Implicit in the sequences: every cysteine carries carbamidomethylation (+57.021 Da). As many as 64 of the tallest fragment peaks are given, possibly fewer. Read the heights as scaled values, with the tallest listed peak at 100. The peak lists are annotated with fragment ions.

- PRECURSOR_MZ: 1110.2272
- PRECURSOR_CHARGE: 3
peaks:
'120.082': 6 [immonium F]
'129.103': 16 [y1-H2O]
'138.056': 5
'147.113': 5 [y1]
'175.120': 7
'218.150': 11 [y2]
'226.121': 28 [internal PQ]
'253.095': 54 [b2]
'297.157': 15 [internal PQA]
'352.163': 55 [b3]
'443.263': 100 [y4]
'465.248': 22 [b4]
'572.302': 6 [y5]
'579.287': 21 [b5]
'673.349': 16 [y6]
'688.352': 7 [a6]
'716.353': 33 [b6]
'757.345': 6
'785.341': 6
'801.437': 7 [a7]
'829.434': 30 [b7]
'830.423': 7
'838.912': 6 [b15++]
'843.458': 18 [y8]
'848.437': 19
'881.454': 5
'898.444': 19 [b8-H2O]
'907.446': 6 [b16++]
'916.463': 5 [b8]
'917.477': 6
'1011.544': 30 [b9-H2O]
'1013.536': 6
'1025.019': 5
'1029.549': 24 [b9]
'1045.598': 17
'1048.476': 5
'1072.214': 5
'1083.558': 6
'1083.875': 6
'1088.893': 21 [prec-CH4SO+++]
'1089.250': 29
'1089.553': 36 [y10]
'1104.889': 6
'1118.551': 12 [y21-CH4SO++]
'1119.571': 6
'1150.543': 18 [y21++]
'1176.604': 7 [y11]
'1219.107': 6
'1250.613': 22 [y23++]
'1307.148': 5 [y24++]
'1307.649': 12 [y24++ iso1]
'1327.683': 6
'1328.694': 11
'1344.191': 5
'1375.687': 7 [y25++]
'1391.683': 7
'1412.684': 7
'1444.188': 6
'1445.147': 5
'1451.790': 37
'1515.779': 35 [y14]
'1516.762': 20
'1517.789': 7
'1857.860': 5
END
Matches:
  DHVLNHLSIPAACFTHPEISM(+15.99)VGLTEPQAK (very strong, 99%)
Mods: oxidation on M21; Formula: C146H230N40O45S2; Calculated monoisotopic mass: 3327.6380 Da; Precursor mass error: +6.5 ppm; Matched intensity: 72%; Bond coverage: 18 of 29; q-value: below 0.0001; Measured neutral mass: 3327.660 Da; Order not fixed by the main ion series: D1-H2, P10-T15, P17-I19, M21-V22, G23-L24, P27-Q28

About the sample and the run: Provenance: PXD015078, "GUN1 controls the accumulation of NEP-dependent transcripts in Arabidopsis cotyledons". The sample derives from Arabidopsis thaliana. The peptides come from proteins digested with trypsin. Run on Q Exactive.